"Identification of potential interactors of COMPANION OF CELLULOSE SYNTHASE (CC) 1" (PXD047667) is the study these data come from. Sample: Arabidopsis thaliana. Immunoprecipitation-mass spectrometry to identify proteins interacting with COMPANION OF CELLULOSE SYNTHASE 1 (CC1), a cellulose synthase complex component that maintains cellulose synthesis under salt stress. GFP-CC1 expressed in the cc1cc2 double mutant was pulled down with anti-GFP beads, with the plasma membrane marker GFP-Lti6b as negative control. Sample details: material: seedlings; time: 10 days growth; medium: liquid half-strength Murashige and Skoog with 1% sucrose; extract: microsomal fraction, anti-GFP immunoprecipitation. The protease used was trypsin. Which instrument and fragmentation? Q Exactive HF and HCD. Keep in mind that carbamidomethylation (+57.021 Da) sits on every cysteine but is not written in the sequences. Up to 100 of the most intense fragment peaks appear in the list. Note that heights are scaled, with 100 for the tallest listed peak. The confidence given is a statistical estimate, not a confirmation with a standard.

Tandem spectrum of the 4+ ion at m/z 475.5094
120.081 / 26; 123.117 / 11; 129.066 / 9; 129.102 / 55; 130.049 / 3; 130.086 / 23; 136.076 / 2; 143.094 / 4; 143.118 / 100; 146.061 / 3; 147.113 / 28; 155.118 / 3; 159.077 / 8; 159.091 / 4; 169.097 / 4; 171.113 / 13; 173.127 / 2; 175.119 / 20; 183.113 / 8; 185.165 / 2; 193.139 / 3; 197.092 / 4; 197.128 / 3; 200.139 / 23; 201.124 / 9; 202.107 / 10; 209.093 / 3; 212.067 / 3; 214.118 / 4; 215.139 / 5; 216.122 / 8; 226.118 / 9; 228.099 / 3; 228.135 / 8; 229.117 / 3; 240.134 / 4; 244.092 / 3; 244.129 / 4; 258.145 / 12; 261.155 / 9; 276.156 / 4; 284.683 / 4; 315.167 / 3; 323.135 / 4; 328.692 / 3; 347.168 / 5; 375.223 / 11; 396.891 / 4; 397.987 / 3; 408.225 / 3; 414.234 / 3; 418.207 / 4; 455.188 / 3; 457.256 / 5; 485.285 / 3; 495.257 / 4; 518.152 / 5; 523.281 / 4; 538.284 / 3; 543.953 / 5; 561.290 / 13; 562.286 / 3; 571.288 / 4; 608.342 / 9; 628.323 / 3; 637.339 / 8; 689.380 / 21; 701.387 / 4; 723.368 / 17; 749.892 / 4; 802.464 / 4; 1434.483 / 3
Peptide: GLVNNKDLDQLKADVEK
Match confidence: 99%
Monoisotopic mass: 1898.0109 Da
Precursor mass error: -1.3 ppm
Explained intensity: 62%
Bonds covered: 11 of 16
Measured neutral mass: 1898.008 Da
Residues the ladder does not order: G1-L2, D7-L8, D9-Q10, A13-D14
Assigned peaks: y1-H2O (129.102), y1-NH3 (130.086), a2 (143.118), y1 (147.113), b2 (171.113), int. KA (200.139), int. DL-CO (201.124), int. VN (214.118), int. DL (229.117), int. DQ (244.092), int. KD (244.129), y2-H2O (258.145), y2 (276.156), int. KAD (315.167), y3 (375.223), int. KADV (414.234), y8-NH3++ (457.256), y9++ (523.281), y14+++ (543.953), y5 (561.290), b6-H2O (608.342), y11-H2O++ (628.323), y11++ (637.339), y6 (689.380), y12++ (701.387), b7-H2O (723.368), y13-NH3++ (749.892), y7 (802.464)